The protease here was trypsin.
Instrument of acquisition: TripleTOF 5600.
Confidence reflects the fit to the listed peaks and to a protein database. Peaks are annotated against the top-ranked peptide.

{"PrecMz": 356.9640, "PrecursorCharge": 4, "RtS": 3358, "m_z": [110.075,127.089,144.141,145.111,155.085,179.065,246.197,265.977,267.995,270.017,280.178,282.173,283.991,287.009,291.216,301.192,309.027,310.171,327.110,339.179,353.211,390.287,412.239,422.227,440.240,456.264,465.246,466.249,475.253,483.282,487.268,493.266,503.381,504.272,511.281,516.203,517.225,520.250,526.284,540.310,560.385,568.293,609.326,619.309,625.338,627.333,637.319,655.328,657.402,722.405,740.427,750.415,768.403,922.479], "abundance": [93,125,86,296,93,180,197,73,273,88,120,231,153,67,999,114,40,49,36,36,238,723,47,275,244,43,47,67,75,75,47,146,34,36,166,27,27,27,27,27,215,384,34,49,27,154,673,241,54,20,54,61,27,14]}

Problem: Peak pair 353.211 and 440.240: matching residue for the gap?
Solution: Difference 87.029, in line with serine (S) (residue mass 87.032).

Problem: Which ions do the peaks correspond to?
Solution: 291.216 is y1, 390.287 is y2, 560.385 is y4, 282.173 is b1, 353.211 is b2, 440.240 is b3, 511.281 is b4, 568.293 is b5, 655.328 is b6, 768.403 is b7, 922.479 is b9, 422.227 is b3-18, 493.266 is b4-18, 637.319 is b6-18, 750.415 is b7-18, 412.239 is a3, 483.282 is a4, 627.333 is a6, 145.111 is intact tag

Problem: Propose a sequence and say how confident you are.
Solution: (itraq4)-HASAGSIPGIVK(itraq4)
Confidence: 99%

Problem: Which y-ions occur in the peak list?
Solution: y1, y2 and y4.

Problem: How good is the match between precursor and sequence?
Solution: Against the calculated m/z of 356.9670, the error is -8.5 ppm.

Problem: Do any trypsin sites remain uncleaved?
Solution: Count: 0.